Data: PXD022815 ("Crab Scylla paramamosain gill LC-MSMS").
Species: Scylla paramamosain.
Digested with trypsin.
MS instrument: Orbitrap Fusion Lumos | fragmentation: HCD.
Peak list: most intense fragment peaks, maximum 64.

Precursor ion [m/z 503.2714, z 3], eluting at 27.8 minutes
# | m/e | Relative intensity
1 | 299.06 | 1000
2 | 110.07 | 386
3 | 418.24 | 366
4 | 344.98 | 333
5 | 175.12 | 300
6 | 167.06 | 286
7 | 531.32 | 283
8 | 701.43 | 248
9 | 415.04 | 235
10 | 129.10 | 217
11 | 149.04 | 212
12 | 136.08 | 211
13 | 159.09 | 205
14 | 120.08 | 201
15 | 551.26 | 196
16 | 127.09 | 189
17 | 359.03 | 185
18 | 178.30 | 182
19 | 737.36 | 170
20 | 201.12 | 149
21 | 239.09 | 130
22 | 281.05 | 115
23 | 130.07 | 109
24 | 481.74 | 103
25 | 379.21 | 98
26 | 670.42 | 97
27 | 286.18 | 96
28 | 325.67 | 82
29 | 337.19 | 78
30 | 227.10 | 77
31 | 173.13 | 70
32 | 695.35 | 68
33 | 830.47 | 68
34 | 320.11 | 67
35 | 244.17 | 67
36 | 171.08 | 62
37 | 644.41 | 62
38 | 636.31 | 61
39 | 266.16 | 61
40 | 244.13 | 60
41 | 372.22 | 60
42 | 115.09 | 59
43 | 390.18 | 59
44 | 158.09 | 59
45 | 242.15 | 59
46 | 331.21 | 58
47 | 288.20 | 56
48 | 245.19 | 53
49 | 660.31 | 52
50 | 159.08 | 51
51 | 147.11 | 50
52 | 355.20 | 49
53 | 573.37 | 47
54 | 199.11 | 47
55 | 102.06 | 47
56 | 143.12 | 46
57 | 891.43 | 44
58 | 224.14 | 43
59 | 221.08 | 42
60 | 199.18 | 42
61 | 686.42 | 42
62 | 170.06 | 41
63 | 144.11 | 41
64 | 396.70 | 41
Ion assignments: 102.06 E immonium, 110.07 H immonium, 158.09 y1-NH3+, 159.09 W immonium, 175.12 y1+, 244.13 int. SGV, 266.16 b2+, 331.21 y3+, 337.19 int. KPE-H2O, 355.20 int. KPE, 418.24 y4+, 531.32 y5+, 644.41 y6+, 701.43 y7+, 830.47 y8+
Suggested sequence: HKPEWEGLISGVR (99%)
PTMs: none; Monoisotopic mass: 1506.7943 Da; Intensity explained: 28%; Backbone bonds with an ion: 8 of 12; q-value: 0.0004; Protein match: SMB domain-containing protein (O3P69_007356, A0AAW0V7E0); Protein positions: 294-306; Species: Scylla paramamosain; Measured neutral mass: 1506.792 Da; Residues whose order the peaks leave open: H1-K2, P3-W5, G11-V12